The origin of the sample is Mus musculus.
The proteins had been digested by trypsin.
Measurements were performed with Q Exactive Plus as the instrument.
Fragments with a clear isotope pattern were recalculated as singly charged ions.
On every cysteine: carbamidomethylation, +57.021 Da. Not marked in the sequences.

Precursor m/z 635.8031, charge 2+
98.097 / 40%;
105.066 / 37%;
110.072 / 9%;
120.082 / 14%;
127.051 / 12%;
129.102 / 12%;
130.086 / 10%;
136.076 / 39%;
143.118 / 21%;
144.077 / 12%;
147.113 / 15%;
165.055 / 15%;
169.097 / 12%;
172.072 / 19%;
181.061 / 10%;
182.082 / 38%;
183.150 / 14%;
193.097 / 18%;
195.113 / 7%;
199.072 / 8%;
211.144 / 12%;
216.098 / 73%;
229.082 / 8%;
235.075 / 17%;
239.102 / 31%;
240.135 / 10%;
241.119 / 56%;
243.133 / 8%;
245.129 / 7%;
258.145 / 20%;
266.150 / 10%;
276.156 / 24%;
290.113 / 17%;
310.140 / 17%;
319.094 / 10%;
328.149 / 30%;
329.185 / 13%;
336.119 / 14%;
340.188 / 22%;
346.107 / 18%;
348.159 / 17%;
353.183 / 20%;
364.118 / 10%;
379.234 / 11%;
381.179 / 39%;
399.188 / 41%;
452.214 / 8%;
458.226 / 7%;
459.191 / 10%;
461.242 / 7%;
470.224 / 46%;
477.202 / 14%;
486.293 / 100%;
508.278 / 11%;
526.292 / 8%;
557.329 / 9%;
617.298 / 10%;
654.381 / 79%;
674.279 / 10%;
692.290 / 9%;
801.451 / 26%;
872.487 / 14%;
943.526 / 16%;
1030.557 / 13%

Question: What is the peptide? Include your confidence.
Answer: SQIESM(ox)LINGY - 0.99

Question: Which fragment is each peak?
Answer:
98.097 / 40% unassigned;
105.066 / 37% unassigned;
110.072 / 9% unassigned;
120.082 / 14% unassigned;
127.051 / 12% unassigned;
129.102 / 12% unassigned;
130.086 / 10% unassigned;
136.076 / 39% imm(Y);
143.118 / 21% unassigned;
144.077 / 12% unassigned;
147.113 / 15% unassigned;
165.055 / 15% unassigned;
169.097 / 12% unassigned;
172.072 / 19% unassigned;
181.061 / 10% unassigned;
182.082 / 38% y1;
183.150 / 14% unassigned;
193.097 / 18% unassigned;
195.113 / 7% unassigned;
199.072 / 8% b2-NH3;
211.144 / 12% unassigned;
216.098 / 73% b2;
229.082 / 8% unassigned;
235.075 / 17% unassigned;
239.102 / 31% y2;
240.135 / 10% unassigned;
241.119 / 56% unassigned;
243.133 / 8% unassigned;
245.129 / 7% unassigned;
258.145 / 20% unassigned;
266.150 / 10% unassigned;
276.156 / 24% unassigned;
290.113 / 17% unassigned;
310.140 / 17% unassigned;
319.094 / 10% unassigned;
328.149 / 30% unassigned;
329.185 / 13% b3;
336.119 / 14% y3-NH3;
340.188 / 22% unassigned;
346.107 / 18% unassigned;
348.159 / 17% unassigned;
353.183 / 20% unassigned;
364.118 / 10% unassigned;
379.234 / 11% unassigned;
381.179 / 39% unassigned;
399.188 / 41% unassigned;
452.214 / 8% unassigned;
458.226 / 7% b4;
459.191 / 10% unassigned;
461.242 / 7% unassigned;
470.224 / 46% unassigned;
477.202 / 14% unassigned;
486.293 / 100% unassigned;
508.278 / 11% unassigned;
526.292 / 8% unassigned;
557.329 / 9% unassigned;
617.298 / 10% unassigned;
654.381 / 79% unassigned;
674.279 / 10% b6-H2O;
692.290 / 9% b6;
801.451 / 26% unassigned;
872.487 / 14% unassigned;
943.526 / 16% unassigned;
1030.557 / 13% unassigned